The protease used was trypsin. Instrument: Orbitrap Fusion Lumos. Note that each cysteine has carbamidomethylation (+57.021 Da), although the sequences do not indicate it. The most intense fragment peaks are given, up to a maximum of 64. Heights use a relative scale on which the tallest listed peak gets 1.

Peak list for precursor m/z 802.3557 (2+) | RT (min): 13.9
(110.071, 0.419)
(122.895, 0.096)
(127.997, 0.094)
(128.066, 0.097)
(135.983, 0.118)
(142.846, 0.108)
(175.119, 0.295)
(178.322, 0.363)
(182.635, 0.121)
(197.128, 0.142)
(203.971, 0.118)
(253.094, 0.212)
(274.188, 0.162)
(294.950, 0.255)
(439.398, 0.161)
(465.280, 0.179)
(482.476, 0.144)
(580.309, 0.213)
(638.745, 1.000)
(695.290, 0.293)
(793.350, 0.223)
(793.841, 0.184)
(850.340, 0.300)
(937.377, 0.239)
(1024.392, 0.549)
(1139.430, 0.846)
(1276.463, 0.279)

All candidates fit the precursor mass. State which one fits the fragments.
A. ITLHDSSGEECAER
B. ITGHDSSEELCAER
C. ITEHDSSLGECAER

A. Matched b and y ions per candidate: 10 for A, 2 for B and 2 for C.

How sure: near certain, 99%
Assigned peaks:
110.071  immonium H
175.119  y1
197.128  b2-H2O
253.094  int. HD
465.280  b4
580.309  b5
638.745  y11^2+
695.290  y12^2+
793.350  p-H2O^2+
793.841  p-NH3^2+
850.340  y7
937.377  y8
1024.392  y9
1139.430  y10
1276.463  y11